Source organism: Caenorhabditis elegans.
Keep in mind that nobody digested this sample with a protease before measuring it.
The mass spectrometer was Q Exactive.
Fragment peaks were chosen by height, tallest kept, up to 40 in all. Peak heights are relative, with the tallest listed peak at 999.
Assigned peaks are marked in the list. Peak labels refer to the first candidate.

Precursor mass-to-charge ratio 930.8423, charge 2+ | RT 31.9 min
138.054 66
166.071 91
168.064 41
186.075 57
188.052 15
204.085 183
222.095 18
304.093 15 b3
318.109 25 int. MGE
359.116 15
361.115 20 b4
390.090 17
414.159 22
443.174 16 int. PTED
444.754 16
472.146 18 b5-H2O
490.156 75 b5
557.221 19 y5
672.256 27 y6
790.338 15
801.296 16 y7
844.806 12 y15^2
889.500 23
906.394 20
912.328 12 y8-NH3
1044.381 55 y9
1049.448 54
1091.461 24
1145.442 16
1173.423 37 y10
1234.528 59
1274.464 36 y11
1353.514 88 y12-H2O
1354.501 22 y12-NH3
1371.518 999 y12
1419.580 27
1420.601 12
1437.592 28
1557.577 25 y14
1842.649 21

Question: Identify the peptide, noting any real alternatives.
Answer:
- GDMGEPTEDQEDTNDHA	99%

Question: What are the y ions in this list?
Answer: y5, y6, y7, y9, y10, y11, y12, y14 and y15.

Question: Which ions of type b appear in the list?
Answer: b3, b4 and b5.

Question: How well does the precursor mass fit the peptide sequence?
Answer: We calculate m/z 930.8449, so the error is -2.8 ppm.

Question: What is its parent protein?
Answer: Filaggrin-like (CELE_F40F8.5, H2L2A2), residues 96 to 112.